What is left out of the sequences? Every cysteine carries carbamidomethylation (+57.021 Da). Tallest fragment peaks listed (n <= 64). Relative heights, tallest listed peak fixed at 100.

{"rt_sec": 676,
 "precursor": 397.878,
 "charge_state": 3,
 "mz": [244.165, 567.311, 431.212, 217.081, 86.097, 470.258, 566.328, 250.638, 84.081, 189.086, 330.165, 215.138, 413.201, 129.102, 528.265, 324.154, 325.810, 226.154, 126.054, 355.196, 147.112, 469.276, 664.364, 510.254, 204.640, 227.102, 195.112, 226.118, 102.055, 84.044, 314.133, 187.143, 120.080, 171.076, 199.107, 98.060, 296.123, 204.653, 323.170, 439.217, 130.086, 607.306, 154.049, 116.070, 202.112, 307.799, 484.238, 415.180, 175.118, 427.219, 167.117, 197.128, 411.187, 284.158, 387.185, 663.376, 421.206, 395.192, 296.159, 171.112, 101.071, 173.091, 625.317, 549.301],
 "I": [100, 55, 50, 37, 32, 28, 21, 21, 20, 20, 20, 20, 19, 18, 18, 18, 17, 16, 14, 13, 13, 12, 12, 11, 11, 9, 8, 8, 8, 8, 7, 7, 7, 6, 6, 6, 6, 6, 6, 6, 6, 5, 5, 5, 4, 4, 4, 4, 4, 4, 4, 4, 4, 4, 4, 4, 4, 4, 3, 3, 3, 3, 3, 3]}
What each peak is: immonium E-H2O = 84.044, immonium K-NH3 = 84.081, immonium L/I = 86.097, immonium E = 102.055, y1-H2O = 129.102, y1-NH3 = 130.086, y1 = 147.112, internal-PP-CO = 167.117, internal-TP-CO = 171.112, internal-IT-CO = 187.143, a2 = 189.086, internal-PP = 195.112, internal-IT-H2O = 197.128, internal-TP = 199.107, internal-IT = 215.138, b2 = 217.081, y2-H2O = 226.154, internal-PQ(deam) = 227.102, y2 = 244.165, y5++ = 284.158, internal-TPP = 296.159, internal-PPQ(deam) = 324.154, b3 = 330.165, y3-H2O = 355.196, b4-H2O = 413.201, internal-PPPQ(deam) = 421.206, b4 = 431.212, y4 = 470.258, b5-H2O = 510.254, b5 = 528.265, y5 = 567.311, b6-H2O = 607.306, b6 = 625.317, y6 = 664.364
Match: SEITPPPPQ(deam)PK
Confidence: probable, 95%
Modifications: deamidation on Q9; Formula: C54H86N12O18; Calculated mass: 1190.6183 Da; Bond coverage: 8 of 10; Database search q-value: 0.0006; Protein: Lipoamide acyltransferase component of branched-chain alpha-keto acid dehydrogenase complex, mitochondrial (Dbt, P53395); Protein positions: 223-233; Species: Mus musculus

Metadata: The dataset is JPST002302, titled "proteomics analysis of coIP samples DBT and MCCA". Sample source (organism): Mus musculus. Co-immunoprecipitation proteomics from mouse hearts to examine interaction partners of BCKDH complex component DBT and of MCCA in wild type versus mitolnc-deficient mice. Specific antibody pull-downs are compared with IgG control pull-downs, with three biological replicates per group, each analysed as several runs. Experimental condition: treatment: anti-DBT antibody pull-down. Protease: trypsin. These are HCD spectra acquired on Q Exactive.